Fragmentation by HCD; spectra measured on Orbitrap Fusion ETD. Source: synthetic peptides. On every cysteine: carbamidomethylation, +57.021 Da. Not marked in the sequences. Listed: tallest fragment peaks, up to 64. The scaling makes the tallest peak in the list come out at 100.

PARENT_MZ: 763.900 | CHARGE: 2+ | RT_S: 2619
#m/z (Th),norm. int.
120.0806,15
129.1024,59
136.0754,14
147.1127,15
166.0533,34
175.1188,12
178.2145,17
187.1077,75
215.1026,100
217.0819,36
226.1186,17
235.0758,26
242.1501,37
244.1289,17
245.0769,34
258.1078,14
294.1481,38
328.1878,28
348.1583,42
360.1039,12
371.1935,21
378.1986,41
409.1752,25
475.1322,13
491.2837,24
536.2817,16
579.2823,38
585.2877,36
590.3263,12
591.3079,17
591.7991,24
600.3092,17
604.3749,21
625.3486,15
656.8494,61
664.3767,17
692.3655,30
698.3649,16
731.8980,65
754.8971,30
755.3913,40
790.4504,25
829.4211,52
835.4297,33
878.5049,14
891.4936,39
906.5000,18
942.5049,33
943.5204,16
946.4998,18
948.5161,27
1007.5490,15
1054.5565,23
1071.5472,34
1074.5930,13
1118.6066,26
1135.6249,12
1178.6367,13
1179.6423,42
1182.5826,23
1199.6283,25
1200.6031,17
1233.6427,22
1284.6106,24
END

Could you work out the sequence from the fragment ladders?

Precursor at m/z 763.900 and 2+, hence neutral mass 1525.785 Da.

y-ion ladder, read starting at the C-terminus, from H2O plus a proton (19.018):
y1 166.0533: +147.0355 = M(+15.99)
y2 294.1481: +128.0948 = K
y3 409.1752: +115.0271 = D
y5 579.2823: +170.1071 = a mass that would fit A + V, or G + L/I
y6 692.3655: +113.0832 = L/I
y7 829.4211: +137.0556 = H
y8 942.5049: +113.0838 = L/I
y9 1071.5472: +129.0423 = E
Spacing between the final y ion and MH+: 455.25 = an unassigned stretch

b-ion ladder, read starting at the N-terminus, from a single proton (1.007):
b2 215.1026: +214.0953 = a mass that would fit D + V
b3 328.1878: +113.0852 = L/I
b5 585.2877: +257.0999 = a mass that would fit A + W, or C(+57.02) + P, or E + Q
b6 698.3649: +113.0772 = L/I
b7 835.4297: +137.0648 = H
b8 948.5161: +113.0864 = L/I
b10 1118.6066: +170.0905 = a mass that would fit A + V, or G + L/I
b11 1233.6427: +115.0361 = D
Delta mass, final b ion to full peptide (MH+ minus water): 275.14 = a mass that would fit F + Q, or K + M(+15.99)

Joining the ladders at b 328.1878 and y 1071.5472: 128.07 = Q

Sequence with mass gaps: <214.0953>LQELHL<170.0905>DKM(+15.99). L stands for leucine or isoleucine, which have the same mass.

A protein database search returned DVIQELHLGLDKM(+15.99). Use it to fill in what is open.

- DV: calculated 214.095, observed 214.0953
- GL: calculated 170.106, observed 170.0905
Whole peptide: calculated 1525.781 Da, measured 1525.785.

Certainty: 99%
Ions assigned: b2 = 215.1026, a2 = 187.1077, parent-CH4SO++ = 731.8980, y11++ = 656.8494, y7 = 829.4211, parent-NH3++ = 755.3913, y2 = 294.1481, y5 = 579.2823, int. IQ = 242.1501, b5 = 585.2877, y9 = 1071.5472, y1 = 166.0533, b7 = 835.4297, y8 = 942.5049, y6 = 692.3655, parent-H2O++ = 754.8971, b3 = 328.1878, b8 = 948.5161, b10 = 1118.6066, y3 = 409.1752, y10-NH3++ = 591.7991, y10-NH3 = 1182.5826, b11 = 1233.6427, int. IQE = 371.1935, int. DK = 244.1289, y10++ = 600.3092, y10-H2O++ = 591.3079, y8 iso1 = 943.5204, b6 = 698.3649, y9++ = 536.2817, y9-CH4SO = 1007.5490, y8-CH4SO = 878.5049, int. QE = 258.1078, y10-CH4SO = 1135.6249